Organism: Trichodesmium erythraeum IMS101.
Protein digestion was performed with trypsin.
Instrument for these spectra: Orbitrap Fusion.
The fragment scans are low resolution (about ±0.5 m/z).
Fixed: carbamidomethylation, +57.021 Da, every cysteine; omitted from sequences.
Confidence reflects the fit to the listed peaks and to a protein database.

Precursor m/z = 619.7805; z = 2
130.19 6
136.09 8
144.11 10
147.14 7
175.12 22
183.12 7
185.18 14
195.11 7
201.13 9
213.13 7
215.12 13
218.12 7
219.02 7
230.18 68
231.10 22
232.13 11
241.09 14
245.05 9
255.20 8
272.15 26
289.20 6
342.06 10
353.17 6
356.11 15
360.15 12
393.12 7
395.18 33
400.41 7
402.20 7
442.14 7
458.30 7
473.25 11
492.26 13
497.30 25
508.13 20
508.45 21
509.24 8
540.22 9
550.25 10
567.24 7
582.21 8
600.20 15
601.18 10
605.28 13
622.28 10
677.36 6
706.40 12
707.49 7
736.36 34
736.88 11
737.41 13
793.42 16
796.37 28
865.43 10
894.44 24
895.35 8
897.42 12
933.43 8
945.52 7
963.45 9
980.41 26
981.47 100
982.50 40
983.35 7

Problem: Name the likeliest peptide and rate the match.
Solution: EEDEDLIYGR
How sure: 99%

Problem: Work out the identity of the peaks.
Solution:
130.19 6 ?
136.09 8 Y immonium
144.11 10 ?
147.14 7 ?
175.12 22 y1
183.12 7 ?
185.18 14 ?
195.11 7 ?
201.13 9 ?
213.13 7 ?
215.12 13 y2-NH3
218.12 7 ?
219.02 7 ?
230.18 68 ?
231.10 22 ?
232.13 11 y2
241.09 14 b2-H2O
245.05 9 ?
255.20 8 ?
272.15 26 ?
289.20 6 ?
342.06 10 ?
353.17 6 ?
356.11 15 b3-H2O
360.15 12 ?
393.12 7 ?
395.18 33 y3
400.41 7 ?
402.20 7 ?
442.14 7 ?
458.30 7 ?
473.25 11 ?
492.26 13 ?
497.30 25 ?
508.13 20 y4
508.45 21 ?
509.24 8 ?
540.22 9 ?
550.25 10 ?
567.24 7 ?
582.21 8 ?
600.20 15 b5-H2O
601.18 10 ?
605.28 13 ?
622.28 10 ?
677.36 6 ?
706.40 12 ?
707.49 7 ?
736.36 34 y6
736.88 11 ?
737.41 13 ?
793.42 16 ?
796.37 28 ?
865.43 10 y7
894.44 24 ?
895.35 8 ?
897.42 12 ?
933.43 8 ?
945.52 7 ?
963.45 9 y8-NH3
980.41 26 y8
981.47 100 ?
982.50 40 ?
983.35 7 ?

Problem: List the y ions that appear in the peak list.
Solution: y1, y2, y3, y4, y6, y7 and y8.

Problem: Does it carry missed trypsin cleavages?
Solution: No site was missed.